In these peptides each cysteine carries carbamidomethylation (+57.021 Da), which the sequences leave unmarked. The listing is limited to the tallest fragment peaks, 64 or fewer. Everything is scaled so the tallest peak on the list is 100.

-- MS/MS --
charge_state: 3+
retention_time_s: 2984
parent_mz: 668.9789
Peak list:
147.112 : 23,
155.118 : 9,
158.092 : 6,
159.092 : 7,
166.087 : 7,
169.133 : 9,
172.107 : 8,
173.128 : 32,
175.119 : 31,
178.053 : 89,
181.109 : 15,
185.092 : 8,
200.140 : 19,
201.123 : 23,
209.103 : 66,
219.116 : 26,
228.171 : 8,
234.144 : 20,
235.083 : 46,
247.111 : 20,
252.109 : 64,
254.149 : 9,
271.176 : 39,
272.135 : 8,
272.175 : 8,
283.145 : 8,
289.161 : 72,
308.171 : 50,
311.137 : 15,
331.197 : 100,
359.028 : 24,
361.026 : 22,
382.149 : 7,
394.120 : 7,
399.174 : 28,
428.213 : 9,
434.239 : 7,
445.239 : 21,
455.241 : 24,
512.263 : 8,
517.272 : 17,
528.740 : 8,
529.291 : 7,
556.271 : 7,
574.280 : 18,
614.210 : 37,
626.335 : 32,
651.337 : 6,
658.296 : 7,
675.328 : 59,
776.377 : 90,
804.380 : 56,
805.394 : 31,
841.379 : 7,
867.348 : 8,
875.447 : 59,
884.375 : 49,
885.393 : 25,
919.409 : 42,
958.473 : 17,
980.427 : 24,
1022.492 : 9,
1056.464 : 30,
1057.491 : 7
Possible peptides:
1. VK(carb)YGYDDVM(ox)VTTENPSK, 85%
2. (carb)-VKYGYDDVM(ox)VTTENPSK, 5%
Modifications: carbamylation on K2 and oxidation on M9
Theoretical neutral mass: 2003.9146 Da
Mass error: +0.1 ppm
Share of listed intensity explained: 32%
Source protein: Vitellogenin domain-containing protein (DPMN_192633, A0A9D4BFA6)
Residues: 961-977
Precursor neutral mass: 2003.915 Da
Annotated peaks, assuming the first:
* 147.11 = y1
* 234.14 = y2
* 254.15 = b2-NH3
* 271.18 = b2
* 331.20 = y3
* 394.12 = internal-YDD
* 428.21 = y4-NH3
* 434.24 = b3
* 445.24 = y4
* 556.27 = y5-H2O
* 574.28 = y5
* 675.33 = y6
* 776.38 = y7
* 867.35 = b7-NH3
* 875.45 = y8
* 884.38 = b7

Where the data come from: The origin of the sample is Dreissena polymorpha. Protein cleavage by trypsin. Note that the instrument was Q Exactive HF.